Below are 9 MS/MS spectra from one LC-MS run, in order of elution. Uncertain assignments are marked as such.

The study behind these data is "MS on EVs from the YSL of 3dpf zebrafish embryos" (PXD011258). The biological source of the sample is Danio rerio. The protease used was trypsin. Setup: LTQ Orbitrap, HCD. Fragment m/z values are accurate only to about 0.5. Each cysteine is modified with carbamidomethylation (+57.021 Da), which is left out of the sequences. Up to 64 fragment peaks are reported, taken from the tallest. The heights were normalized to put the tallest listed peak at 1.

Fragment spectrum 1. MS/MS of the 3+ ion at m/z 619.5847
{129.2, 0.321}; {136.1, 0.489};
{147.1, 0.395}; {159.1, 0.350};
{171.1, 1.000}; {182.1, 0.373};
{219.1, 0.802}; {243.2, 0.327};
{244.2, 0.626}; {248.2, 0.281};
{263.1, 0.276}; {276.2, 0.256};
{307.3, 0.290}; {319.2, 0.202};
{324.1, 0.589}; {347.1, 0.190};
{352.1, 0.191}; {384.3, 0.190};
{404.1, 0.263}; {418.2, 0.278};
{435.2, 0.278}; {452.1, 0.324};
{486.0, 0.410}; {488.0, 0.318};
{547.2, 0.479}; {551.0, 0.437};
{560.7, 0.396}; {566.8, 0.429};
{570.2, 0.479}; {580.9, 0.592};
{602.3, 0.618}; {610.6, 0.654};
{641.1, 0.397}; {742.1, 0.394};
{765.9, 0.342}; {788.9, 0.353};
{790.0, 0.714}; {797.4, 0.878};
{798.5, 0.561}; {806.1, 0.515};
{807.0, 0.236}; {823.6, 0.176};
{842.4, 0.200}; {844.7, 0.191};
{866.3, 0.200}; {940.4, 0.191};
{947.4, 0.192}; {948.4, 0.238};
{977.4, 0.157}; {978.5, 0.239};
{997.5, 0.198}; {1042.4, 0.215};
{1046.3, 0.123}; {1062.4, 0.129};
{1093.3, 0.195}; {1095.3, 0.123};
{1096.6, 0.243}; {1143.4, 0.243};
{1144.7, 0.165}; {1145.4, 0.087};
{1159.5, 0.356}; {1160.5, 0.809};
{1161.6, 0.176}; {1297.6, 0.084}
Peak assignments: 147.1 is y(1), 248.2 is y(2), 319.2 is y(3), 551.0 is y(5), 276.2 is y(5)²⁺, 1046.3 is y(9), 641.1 is y(11)²⁺, 263.1 is b(2), 1143.4 is y(10) or b(9), 136.1 is Y immonium, 159.1 is W immonium
Candidates, best first:
#1 DM(ox)QWHPDGCYTMATK (confidence 65%)
#2 DMQWHPDGCYTM(ox)ATK (confidence 30%)
Too few site-determining ions to place the modification firmly.
Neutral mass: 1855.732 Da

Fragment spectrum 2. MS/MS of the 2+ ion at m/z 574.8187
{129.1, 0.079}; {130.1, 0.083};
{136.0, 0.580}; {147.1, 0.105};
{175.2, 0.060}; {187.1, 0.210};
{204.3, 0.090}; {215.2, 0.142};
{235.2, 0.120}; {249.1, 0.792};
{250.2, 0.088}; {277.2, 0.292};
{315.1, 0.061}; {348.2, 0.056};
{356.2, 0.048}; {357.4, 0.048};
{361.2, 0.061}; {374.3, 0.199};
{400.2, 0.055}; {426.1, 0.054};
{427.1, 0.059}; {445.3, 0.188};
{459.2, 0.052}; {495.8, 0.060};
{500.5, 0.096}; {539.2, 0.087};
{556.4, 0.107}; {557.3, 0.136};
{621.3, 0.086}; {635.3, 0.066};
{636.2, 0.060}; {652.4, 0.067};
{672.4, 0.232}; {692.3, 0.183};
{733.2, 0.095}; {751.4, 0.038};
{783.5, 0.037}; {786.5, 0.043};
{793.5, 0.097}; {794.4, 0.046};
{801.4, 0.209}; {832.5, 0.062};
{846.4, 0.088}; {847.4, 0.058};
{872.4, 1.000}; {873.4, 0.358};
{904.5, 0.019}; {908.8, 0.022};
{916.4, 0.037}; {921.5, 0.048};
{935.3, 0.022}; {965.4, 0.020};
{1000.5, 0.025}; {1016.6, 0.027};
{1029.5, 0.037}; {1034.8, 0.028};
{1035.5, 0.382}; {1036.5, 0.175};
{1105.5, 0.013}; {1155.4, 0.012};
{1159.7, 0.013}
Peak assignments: 147.1 is y(1), 204.3 is y(2), 374.3 is y(4), 445.3 is y(5), 672.4 is y(7), 801.4 is y(8), 872.4 is y(9), 1035.5 is y(10), 277.2 is b(2), 348.2 is b(3), 832.5 is b(8), 129.1 is y(1)-H2O, 130.1 is y(1)-NH3, 187.1 is y(2)-NH3, 356.2 is y(4)-H2O, 783.5 is y(8)-H2O, 459.2 is b(4)-H2O, 249.1 is a(2), 136.0 is Y immonium, 873.4 is y(9) 13C, 1036.5 is y(10) 13C
Candidates, best first:
#1 IYAENIAGIGK (confidence 99%)
Modifications: none
Monoisotopic mass: 1147.6237 Da
Mass error: -0.8 ppm
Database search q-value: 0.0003
Neutral mass: 1147.623 Da

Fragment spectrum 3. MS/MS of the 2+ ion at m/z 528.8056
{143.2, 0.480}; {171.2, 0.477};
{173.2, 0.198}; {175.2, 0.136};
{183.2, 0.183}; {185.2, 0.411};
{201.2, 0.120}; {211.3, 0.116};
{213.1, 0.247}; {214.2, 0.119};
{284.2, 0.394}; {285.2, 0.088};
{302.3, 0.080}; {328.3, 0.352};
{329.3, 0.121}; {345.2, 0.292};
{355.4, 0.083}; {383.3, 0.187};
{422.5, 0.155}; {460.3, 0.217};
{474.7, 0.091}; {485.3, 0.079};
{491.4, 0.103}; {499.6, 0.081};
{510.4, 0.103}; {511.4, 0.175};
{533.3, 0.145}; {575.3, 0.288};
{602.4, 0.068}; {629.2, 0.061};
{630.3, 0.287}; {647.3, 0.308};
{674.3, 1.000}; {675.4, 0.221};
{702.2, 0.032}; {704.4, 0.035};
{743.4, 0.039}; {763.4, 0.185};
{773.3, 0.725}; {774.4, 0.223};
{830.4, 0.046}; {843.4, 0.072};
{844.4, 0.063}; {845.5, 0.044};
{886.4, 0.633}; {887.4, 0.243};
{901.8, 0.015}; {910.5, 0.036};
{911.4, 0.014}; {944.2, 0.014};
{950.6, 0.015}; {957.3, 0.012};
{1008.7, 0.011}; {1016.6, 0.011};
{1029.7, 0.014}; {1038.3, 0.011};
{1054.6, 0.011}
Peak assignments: 175.2 is y(1), 345.2 is y(3), 460.3 is y(4), 575.3 is y(5), 674.3 is y(6), 773.3 is y(7), 886.4 is y(8), 171.2 is b(2), 284.2 is b(3), 383.3 is b(4), 143.2 is a(2), 675.4 is y(6) 13C, 774.4 is y(7) 13C, 887.4 is y(8) 13C
Candidates, best first:
#1 AVLVVDDGIR (confidence 99%)
Modifications: none
Monoisotopic mass: 1055.5975 Da
Mass error: -0.8 ppm
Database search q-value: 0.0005
Neutral mass: 1055.597 Da

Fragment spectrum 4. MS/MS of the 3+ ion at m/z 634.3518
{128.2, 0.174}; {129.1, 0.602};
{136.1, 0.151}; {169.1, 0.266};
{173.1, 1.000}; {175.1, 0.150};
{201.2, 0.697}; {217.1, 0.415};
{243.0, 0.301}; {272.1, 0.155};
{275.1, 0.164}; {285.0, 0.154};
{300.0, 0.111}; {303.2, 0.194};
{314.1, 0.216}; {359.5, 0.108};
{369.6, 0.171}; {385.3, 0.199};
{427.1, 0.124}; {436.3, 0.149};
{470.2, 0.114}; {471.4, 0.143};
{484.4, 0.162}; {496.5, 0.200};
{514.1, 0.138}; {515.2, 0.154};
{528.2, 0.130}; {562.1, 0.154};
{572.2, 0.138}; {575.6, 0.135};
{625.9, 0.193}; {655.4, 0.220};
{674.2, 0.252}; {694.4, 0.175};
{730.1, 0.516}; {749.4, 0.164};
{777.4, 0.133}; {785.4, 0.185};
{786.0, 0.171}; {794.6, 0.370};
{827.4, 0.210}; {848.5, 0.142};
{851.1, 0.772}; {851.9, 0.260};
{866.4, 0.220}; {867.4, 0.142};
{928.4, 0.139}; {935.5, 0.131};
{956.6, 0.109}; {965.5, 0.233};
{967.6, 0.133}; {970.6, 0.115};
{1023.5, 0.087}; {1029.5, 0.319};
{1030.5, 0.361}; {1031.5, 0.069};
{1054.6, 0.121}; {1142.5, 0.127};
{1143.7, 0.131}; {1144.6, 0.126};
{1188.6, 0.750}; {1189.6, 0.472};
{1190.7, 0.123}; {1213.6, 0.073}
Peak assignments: 436.3 is y(3), 275.1 is y(4)²⁺, 749.4 is y(6), 848.5 is y(7), 935.5 is y(8), 1188.6 is y(11), 694.4 is y(13)²⁺, 730.1 is y(14)²⁺, 794.6 is y(15)²⁺, 851.1 is y(16)²⁺, 201.2 is b(2), 314.1 is b(3), 514.1 is b(5), 129.1 is y(1)-H2O, 173.1 is a(2), 1189.6 is y(11) 13C
Candidates, best first:
#1 TVIEAAKPGVSVLSLCEK (confidence 99%)
Modifications: only the fixed ones
Monoisotopic mass: 1900.0339 Da
Mass error: -0.2 ppm
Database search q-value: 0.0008
Neutral mass: 1900.034 Da

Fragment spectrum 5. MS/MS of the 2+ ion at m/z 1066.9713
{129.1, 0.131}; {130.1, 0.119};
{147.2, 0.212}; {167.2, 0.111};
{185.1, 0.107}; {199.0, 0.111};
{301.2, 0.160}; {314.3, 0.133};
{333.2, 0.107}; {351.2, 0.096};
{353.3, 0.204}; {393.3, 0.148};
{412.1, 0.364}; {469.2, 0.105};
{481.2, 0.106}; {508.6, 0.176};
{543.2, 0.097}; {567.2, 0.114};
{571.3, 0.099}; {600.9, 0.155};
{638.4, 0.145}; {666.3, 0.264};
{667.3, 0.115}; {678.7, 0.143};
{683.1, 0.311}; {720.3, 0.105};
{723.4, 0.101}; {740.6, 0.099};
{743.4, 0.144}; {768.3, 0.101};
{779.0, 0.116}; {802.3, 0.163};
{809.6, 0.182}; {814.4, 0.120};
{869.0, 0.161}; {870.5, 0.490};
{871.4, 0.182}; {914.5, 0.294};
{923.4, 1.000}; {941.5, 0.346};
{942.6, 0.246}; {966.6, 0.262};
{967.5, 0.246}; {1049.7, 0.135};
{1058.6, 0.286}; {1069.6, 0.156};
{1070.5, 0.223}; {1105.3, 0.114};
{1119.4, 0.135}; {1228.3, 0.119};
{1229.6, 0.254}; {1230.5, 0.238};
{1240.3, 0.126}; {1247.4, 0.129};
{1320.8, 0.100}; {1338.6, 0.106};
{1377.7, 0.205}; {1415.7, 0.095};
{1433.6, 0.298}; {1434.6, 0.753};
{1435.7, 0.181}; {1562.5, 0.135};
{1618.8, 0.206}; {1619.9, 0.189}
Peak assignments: 147.2 is y(1), 393.3 is y(3), 666.3 is y(6), 870.5 is y(8), 941.5 is y(9), 1069.6 is y(10), 1229.6 is y(11), 1433.6 is y(13), 1618.8 is y(15), 923.4 is y(17)²⁺, 966.6 is y(18)²⁺, 129.1 is y(1)-H2O, 1415.7 is y(13)-H2O, 185.1 is b(2)-NH3, 667.3 is y(6) 13C, 871.4 is y(8) 13C, 942.6 is y(9) 13C, 1230.5 is y(11) 13C, 1619.9 is y(15) 13C
Candidates, best first:
#1 SNSPEGQGFCQAGFSADFVK (confidence 99%)
Modifications: only the fixed ones
Monoisotopic mass: 2131.9269 Da
Mass error: +0.5 ppm
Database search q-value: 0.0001
Neutral mass: 2131.928 Da

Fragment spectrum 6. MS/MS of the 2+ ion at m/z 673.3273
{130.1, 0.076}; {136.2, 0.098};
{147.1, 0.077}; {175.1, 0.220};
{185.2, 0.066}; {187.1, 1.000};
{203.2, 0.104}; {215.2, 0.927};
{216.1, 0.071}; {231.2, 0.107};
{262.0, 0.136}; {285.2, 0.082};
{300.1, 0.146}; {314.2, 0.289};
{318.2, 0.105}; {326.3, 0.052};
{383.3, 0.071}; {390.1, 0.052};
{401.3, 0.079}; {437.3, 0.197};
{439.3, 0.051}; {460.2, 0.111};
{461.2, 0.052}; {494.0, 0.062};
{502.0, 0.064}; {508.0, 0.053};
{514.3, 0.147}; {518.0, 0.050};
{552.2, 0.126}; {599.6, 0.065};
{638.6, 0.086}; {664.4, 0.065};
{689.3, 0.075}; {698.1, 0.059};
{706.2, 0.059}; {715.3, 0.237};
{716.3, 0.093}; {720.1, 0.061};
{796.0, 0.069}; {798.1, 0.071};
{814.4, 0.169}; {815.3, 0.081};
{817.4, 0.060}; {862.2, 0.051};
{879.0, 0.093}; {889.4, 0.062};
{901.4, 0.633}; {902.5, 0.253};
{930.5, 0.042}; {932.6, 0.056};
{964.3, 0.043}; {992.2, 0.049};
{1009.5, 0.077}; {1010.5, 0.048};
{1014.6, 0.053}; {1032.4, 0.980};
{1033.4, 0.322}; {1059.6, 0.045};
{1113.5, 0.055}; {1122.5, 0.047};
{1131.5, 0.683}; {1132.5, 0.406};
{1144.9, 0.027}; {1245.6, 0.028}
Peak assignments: 175.1 is y(1), 437.3 is y(3), 552.2 is y(4), 715.3 is y(5), 814.4 is y(6), 901.4 is y(7), 1032.4 is y(8), 1131.5 is y(9), 215.2 is b(2), 314.2 is b(3), 1014.6 is y(8)-H2O, 1113.5 is y(9)-H2O, 514.3 is b(5)-H2O, 187.1 is a(2), 664.4 is precursor-H2O²⁺, 136.2 is Y immonium, 716.3 is y(5) 13C, 815.3 is y(6) 13C, 902.5 is y(7) 13C, 1033.4 is y(8) 13C, 1132.5 is y(9) 13C
Candidates, best first:
#1 TLVMSVYDFDR (confidence 99%)
Modifications: none
Monoisotopic mass: 1344.6384 Da
Mass error: +1.2 ppm
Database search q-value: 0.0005
Neutral mass: 1344.640 Da

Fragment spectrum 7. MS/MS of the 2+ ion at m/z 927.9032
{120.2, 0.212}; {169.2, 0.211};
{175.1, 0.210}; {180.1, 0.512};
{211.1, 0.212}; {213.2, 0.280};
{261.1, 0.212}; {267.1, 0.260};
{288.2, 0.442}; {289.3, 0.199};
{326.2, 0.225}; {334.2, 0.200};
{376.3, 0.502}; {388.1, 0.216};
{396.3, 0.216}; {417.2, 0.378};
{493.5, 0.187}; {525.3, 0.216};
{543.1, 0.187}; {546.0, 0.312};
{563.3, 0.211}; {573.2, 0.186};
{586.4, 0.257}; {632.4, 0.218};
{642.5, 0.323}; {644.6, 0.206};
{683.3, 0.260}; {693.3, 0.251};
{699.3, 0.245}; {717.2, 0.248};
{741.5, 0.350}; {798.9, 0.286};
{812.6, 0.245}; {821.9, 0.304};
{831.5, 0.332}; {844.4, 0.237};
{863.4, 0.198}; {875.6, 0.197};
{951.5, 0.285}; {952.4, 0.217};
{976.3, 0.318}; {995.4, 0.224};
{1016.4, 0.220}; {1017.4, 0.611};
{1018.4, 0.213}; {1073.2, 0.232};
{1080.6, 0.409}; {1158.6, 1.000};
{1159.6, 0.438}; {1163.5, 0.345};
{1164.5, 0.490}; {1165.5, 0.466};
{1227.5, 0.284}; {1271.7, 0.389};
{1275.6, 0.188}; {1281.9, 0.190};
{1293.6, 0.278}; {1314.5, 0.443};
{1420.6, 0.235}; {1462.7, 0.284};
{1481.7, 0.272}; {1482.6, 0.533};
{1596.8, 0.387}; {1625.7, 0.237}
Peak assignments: 683.3 is y(5), 1016.4 is y(8), 1163.5 is y(9), 1420.6 is y(11), 288.2 is b(3), 213.2 is b(2)-H2O, 417.2 is b(4)-H2O, 1314.5 is b(11)-H2O, 120.2 is F immonium
Candidates, best first:
#1 TEGFEQFADFCQTFK (confidence 90%)
Modifications: only the fixed ones
Monoisotopic mass: 1853.7931 Da
Mass error: -0.6 ppm
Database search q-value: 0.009
Neutral mass: 1853.792 Da

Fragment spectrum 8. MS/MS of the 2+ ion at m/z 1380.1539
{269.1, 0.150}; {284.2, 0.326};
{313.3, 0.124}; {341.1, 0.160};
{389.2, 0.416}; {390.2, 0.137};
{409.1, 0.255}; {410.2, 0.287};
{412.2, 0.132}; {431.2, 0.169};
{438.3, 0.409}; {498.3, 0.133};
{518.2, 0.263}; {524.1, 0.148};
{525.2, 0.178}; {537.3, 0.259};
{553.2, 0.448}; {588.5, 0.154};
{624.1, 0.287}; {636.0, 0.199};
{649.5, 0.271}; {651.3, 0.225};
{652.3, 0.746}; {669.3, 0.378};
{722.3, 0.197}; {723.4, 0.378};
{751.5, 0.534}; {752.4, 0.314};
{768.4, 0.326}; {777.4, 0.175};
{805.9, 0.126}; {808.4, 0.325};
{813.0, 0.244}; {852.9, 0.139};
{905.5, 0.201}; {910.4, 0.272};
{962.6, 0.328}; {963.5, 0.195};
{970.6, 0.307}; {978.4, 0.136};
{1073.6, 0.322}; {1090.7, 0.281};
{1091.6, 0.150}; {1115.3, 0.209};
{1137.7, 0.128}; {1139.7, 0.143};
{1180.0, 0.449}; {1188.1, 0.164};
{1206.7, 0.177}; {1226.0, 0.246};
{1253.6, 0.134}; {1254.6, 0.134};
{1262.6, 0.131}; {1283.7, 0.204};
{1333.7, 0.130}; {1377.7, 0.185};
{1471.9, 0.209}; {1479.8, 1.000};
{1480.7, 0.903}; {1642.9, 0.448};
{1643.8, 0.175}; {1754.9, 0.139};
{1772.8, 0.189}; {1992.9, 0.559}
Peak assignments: 389.2 is y(3), 649.5 is y(5), 777.4 is y(6), 905.5 is y(7), 962.6 is y(8), 1090.7 is y(9), 1253.6 is y(10), 1479.8 is y(12), 1642.9 is y(13), 669.3 is b(6), 768.4 is b(7), 1377.7 is b(12), 1073.6 is y(9)-NH3, 813.0 is y(13)-H2O²⁺, 1754.9 is y(14)-NH3, 651.3 is b(6)-H2O, 652.3 is b(6)-NH3, 751.5 is b(7)-NH3, 808.4 is b(8)-NH3, 970.6 is b(9)-H2O, 1262.6 is b(11)-H2O, 390.2 is y(3) 13C, 752.4 is b(7)-NH3 13C, 963.5 is y(8) 13C, 1091.6 is y(9) 13C, 1480.7 is y(12) 13C, 1643.8 is y(13) 13C
Candidates, best first:
#1 VDNGPWVGYEYPEYQGQQFILEK (confidence 99%)
Modifications: none
Monoisotopic mass: 2758.2915 Da
Mass error: +0.6 ppm
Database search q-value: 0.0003
Neutral mass: 2758.293 Da

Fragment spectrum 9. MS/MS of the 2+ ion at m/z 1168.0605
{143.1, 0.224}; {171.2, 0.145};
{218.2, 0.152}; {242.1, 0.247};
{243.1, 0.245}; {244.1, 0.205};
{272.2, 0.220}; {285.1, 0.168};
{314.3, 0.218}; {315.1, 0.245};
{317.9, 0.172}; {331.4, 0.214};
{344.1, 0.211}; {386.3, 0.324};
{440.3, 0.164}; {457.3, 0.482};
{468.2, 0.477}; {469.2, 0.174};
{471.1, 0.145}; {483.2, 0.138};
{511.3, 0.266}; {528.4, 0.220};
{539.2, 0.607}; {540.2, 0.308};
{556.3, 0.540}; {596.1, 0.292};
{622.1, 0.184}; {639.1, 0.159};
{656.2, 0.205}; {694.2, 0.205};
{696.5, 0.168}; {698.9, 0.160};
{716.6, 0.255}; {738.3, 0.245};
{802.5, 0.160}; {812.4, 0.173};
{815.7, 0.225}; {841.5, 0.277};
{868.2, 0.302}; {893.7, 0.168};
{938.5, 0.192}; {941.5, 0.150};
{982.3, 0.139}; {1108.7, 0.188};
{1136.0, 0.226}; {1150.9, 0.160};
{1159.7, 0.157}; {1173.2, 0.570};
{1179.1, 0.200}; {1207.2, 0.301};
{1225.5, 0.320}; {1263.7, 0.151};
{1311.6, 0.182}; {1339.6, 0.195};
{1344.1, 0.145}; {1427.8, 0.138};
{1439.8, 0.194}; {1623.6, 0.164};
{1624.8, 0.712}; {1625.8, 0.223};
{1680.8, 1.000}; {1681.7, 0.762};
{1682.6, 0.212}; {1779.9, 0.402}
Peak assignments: 218.2 is y(2), 331.4 is y(3), 1439.8 is y(12), 1623.6 is y(14), 812.4 is y(14)²⁺, 1680.8 is y(15), 1779.9 is y(16), 171.2 is b(2), 242.1 is b(3), 556.3 is b(6), 314.3 is y(3)-NH3, 468.2 is b(5)-NH3, 539.2 is b(6)-NH3, 694.2 is b(8)-H2O, 143.1 is a(2), 457.3 is a(5), 528.4 is a(6), 469.2 is b(5)-NH3 13C, 1681.7 is y(15) 13C
Candidates, best first:
#1 VAAENAVGPSEFCELEDSVLAK (confidence 90%)
Modifications: only the fixed ones
Monoisotopic mass: 2334.1049 Da
Mass error: +0.6 ppm
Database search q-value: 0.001
Neutral mass: 2334.106 Da